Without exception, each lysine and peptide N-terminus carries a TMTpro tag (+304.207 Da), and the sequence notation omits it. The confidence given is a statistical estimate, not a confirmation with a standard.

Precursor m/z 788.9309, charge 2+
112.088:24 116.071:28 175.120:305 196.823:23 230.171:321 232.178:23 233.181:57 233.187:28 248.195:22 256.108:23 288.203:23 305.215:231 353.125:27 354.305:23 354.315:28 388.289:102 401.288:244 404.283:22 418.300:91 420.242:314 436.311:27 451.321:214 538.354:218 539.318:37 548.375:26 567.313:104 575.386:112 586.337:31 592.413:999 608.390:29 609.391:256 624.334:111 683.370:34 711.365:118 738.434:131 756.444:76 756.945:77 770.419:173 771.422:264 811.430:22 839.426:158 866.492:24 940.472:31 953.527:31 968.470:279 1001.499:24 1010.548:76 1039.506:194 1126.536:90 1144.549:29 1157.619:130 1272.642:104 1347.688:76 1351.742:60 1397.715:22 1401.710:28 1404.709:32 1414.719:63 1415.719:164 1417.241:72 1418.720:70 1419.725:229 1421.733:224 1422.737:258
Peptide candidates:
  DFGSQEASK (confidence 0.99)
Monoisotopic mass: 1575.8390 Da
Precursor error: +5.2 ppm
Explained intensity: 37%
Neutral mass: 1575.847 Da
Stretches of unproven order: none
Peak assignments:
b1 420.242
b6 968.470
y3 609.391
whole tag 305.215
y2 538.354
y1 451.321
b7 1039.506
b5 839.426
y4 738.434
y8 1157.619
b4 711.365
b3 624.334
b2 567.313
b8 1126.536
y7 1010.548
a2 539.318
a4 683.370
a6 940.472
y6 953.527
y5 866.492
a5 811.430

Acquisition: The sample is from Mus musculus. Sample details: run type: fraction series; material: liver; fraction: 31. Enzyme: trypsin. Measured on Orbitrap Exploris 480 (HCD).